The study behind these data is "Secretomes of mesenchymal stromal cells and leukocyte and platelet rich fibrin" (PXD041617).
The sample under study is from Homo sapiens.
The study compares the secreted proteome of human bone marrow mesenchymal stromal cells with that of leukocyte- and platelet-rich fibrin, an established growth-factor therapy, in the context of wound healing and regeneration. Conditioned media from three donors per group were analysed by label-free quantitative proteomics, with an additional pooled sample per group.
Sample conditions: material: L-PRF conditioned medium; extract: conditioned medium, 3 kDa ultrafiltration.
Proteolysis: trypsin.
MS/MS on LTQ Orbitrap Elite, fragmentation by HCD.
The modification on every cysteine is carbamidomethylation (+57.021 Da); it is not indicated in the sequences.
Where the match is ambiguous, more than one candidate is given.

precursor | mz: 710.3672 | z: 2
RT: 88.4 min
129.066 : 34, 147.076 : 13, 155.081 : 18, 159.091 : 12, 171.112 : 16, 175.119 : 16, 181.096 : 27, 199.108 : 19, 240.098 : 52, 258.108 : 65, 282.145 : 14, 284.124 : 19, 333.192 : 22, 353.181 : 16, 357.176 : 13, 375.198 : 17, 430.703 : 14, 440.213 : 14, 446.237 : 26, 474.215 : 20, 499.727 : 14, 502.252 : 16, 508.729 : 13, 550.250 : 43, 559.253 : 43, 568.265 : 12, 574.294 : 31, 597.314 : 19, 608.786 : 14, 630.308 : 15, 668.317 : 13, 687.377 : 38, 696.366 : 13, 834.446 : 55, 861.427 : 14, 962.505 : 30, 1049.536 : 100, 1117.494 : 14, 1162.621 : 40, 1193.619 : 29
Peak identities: 175.119 (y1+ +R); 375.198 (y3+ +AE); 446.237 (y4+ +A); 574.294 (y5+ +Q); 687.377 (y6+ +L); 834.446 (y7+ +F); 962.505 (y8+ +Q); 1049.536 (y9+ +S); 1162.621 (y10+ +I); 258.108 (b2+ +EQ); 240.098 (b2-H2O+); 353.181 (b3-H2O+); 440.213 (b4-H2O+)
First choice: EQISQFLQAAER (near certain, 99%)
Chemical formula: C61H98N18O21; Precursor mass error: +3.1 ppm; From protein: Transgelin-2 (TAGLN2, P37802); Measured neutral mass: 1418.720 Da; Order not shown by the fragments: E1-Q2, A10-E11